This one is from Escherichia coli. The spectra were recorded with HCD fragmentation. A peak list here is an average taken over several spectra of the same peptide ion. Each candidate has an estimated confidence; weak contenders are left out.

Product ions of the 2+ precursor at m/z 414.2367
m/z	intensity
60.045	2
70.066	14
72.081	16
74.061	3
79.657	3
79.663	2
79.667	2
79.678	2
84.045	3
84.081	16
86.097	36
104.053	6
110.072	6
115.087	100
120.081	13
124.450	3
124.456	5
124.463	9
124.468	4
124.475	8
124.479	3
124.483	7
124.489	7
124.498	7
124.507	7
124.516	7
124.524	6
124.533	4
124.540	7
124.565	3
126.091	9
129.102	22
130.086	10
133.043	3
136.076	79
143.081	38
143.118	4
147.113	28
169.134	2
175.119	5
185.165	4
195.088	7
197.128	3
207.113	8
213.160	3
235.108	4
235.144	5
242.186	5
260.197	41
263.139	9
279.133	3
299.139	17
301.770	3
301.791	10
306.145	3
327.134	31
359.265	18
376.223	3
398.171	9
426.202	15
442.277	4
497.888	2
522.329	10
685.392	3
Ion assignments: y_1 147.113 | y_2 260.197 | y_3 359.265 | y_4 522.329 | y_5 685.392 | b_2 143.081 | b_3 306.145 | y_1-H2O 129.102 | y_1-NH3 130.086 | y_2-H2O 242.186 | a_2 115.087 | internal-VL-CO 185.165 | internal-AY-CO 207.113 | internal-VL 213.160 | internal-AY 235.108 | internal-YV-CO 235.144 | internal-YV 263.139 | internal-YY-CO 299.139 | internal-YY 327.134 | internal-YVL 376.223 | internal-AYY 398.171 | internal-YYV 426.202 | V immonium 72.081 | K-NH3 immonium 84.081 | L/I immonium 86.097 | Y immonium 136.076
Top candidate: AAYYVLK [99%]
PTMs: none
Species: Escherichia coli